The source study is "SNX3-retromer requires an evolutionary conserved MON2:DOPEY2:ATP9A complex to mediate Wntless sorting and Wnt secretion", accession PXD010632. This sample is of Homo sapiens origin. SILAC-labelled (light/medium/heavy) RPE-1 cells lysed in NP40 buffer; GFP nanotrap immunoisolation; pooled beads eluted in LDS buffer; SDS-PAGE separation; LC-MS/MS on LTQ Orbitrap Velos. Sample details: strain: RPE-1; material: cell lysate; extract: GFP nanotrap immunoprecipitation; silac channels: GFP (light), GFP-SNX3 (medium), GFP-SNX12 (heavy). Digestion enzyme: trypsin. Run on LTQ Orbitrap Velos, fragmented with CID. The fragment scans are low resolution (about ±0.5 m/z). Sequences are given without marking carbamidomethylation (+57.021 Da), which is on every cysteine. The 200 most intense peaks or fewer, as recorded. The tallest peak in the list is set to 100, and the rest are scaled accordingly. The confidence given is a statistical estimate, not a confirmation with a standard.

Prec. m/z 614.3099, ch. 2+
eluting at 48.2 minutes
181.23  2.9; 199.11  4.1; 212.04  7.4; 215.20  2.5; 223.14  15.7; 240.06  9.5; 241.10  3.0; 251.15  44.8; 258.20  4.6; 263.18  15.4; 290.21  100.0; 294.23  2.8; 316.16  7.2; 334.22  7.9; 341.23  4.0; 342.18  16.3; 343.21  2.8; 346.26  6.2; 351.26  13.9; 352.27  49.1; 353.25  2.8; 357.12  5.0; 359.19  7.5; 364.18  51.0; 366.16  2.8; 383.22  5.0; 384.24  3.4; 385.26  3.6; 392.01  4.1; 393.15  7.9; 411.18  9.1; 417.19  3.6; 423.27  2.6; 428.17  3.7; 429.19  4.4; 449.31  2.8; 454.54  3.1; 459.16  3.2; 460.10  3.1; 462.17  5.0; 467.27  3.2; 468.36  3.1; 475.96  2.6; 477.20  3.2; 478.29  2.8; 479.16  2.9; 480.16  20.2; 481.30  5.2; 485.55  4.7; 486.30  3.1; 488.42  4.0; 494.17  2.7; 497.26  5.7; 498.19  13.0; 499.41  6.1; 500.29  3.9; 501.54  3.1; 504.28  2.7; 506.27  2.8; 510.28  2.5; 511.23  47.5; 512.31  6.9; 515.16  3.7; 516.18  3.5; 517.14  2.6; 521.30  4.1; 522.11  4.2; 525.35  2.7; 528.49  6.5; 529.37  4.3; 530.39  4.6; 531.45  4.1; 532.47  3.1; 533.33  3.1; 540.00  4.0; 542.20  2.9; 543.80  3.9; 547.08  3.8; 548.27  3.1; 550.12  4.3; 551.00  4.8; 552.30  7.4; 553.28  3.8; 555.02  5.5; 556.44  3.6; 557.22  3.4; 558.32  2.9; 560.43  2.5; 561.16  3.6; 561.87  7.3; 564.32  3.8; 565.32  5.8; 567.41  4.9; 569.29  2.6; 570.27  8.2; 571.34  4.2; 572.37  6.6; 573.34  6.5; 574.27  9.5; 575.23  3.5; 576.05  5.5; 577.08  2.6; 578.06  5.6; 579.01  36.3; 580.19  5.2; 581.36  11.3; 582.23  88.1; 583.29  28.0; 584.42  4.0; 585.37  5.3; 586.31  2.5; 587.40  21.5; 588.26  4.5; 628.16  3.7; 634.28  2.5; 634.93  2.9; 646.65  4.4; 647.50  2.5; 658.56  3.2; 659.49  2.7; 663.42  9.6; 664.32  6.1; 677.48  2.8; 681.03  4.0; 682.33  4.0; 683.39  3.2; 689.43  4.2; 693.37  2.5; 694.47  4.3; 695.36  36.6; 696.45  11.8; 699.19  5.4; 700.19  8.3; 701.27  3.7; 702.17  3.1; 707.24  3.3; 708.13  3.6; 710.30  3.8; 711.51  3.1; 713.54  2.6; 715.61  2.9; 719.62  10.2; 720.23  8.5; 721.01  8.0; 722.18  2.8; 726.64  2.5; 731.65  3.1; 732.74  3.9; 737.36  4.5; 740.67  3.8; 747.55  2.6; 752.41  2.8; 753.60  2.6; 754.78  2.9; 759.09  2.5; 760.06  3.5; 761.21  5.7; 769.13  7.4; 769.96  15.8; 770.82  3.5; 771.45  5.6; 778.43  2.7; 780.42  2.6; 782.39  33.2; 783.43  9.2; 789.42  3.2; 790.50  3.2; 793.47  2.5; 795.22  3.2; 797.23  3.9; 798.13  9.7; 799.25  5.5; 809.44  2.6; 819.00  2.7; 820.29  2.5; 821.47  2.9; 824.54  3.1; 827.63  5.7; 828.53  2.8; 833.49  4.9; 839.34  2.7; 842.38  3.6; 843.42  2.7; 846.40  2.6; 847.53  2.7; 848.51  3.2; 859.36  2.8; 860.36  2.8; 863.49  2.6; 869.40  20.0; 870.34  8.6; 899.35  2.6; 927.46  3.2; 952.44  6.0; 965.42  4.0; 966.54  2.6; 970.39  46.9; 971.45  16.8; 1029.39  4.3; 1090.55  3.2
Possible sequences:
- QETSSLACGLR[+6.0201]: confident
Modified residues: a heavy SILAC label on R11
Formula: C42[13C]6H84N16O19S
Explained intensity: 29%
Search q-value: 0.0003
Protein match: Brefeldin A-inhibited guanine nucleotide-exchange protein 1 (ARFGEF1, Q9Y6D6)
Protein positions: 1722-1732
Neutral mass: 1226.605 Da
Order not fixed by the main ion series: Q1-E2, L10-R11
Matched peaks:
* 294.23 = y2
* 351.26 = y3
* 511.23 = y4
* 582.23 = y5
* 695.36 = y6
* 782.39 = y7
* 869.40 = y8
* 970.39 = y9
* 359.19 = b3
* 240.06 = b2-H2O
* 342.18 = b3-NH3
* 428.17 = b4-H2O
* 515.16 = b5-H2O
* 700.19 = b7-NH3
* 859.36 = b8-H2O
* 1029.39 = b10-H2O
* 512.31 = y4 M+1
* 583.29 = y5 M+1
* 696.45 = y6 M+1
* 701.27 = b7-NH3 M+1
* 783.43 = y7 M+1
* 870.34 = y8 M+1
* 971.45 = y9 M+1